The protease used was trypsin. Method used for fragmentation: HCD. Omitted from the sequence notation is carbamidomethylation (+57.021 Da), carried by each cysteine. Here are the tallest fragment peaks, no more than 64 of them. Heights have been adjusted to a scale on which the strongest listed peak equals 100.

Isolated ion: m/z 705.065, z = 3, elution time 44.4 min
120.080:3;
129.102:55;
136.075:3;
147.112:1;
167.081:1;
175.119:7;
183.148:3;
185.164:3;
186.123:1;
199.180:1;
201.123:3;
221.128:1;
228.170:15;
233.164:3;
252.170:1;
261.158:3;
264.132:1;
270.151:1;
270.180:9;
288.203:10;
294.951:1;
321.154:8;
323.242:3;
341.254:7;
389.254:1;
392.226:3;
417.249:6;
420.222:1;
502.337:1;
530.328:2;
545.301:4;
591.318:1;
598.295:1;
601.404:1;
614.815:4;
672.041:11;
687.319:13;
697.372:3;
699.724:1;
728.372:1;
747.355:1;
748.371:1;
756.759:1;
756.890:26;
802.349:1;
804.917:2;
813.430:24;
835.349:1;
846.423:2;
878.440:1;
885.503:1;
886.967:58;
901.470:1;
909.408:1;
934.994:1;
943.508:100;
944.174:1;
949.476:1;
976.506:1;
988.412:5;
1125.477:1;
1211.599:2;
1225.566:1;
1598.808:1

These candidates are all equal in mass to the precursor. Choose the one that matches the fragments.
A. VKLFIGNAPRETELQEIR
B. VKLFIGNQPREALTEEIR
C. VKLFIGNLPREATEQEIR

Result: C, VKLFIGNLPREATEQEIR. Matches (b and y ions) = 12 for A, 11 for B and 14 for C.

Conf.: 99%
Fragment annotation: 120.080 immonium F | 175.119 y1 | 228.170 b2 | 233.164 internal LF-CO | 261.158 internal LF | 288.203 y2 | 323.242 b3-H2O | 341.254 b3 | 389.254 internal KLF | 417.249 y3 | 502.337 internal KLFI | 545.301 y4 | 601.404 b5 | 614.815 y10++ | 672.041 y17+++ | 728.372 y12++ | 748.371 y13-NH3++ | 756.890 y13++ | 804.917 y14-NH3++ | 813.430 y14++ | 846.423 y7 | 886.967 y15++ | 934.994 y16-NH3++ | 943.508 y16++ | 1211.599 y10-NH3